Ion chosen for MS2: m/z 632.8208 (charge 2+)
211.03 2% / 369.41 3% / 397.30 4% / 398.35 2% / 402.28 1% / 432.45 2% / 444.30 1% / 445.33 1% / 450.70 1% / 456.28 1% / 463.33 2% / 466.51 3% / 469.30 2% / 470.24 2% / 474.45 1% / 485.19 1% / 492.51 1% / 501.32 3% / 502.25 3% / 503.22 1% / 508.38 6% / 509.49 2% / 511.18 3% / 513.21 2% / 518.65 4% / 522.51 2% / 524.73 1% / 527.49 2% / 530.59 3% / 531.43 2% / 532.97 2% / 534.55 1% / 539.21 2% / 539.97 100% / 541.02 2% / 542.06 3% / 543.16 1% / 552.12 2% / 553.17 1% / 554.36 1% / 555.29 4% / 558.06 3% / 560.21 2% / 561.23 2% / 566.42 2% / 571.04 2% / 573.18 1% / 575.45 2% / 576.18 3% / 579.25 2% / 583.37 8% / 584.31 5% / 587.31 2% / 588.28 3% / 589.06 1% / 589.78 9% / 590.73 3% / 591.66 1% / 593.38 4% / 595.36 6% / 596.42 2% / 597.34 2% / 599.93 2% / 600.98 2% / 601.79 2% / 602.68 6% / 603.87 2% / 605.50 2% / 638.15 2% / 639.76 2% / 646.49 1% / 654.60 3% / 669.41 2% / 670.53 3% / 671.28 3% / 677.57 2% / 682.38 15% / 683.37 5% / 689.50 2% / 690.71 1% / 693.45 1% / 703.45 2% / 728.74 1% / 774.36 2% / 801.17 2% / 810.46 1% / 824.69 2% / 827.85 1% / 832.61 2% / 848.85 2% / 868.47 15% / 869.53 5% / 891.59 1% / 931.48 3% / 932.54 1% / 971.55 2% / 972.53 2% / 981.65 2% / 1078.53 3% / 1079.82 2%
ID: GEPLWSSGYLR
Estimated probability: 99%
Runners-up: -
Modified residues: none | Calculated monoisotopic mass: 1263.6248 Da | Precursor mass error: +1.8 ppm | Share of listed intensity explained: 48% | Bond coverage: 6 of 10 | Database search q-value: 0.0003 | Measured neutral mass: 1263.627 Da | Residues whose order the peaks leave open: G1-E2, G8-R11
Annotation: y4 at 508.38, y5 +S at 595.36, y6 +S at 682.38, y7 +W at 868.47, y8 +L at 981.65, y9 +P at 1078.53, y9^2 at 539.97, b4 at 397.30, b5 +W at 583.37, y4 M+1 at 509.49, y5 M+1 at 596.42, y6 M+1 at 683.37, y7 M+1 at 869.53

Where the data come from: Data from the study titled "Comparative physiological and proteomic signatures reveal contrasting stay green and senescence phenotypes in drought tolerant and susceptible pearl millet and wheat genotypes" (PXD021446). Species in the dataset: Triticum aestivum and [Pennisetum] glaucum subsp. monodii. Sample conditions: extract: total protein, SDS-PAGE pre-fractionated, in-gel tryptic digest. Protease for the digest: trypsin. Fragmentation: CID; instrument: LTQ Orbitrap Elite. Fragment masses are of low resolution, good to about 0.5 m/z.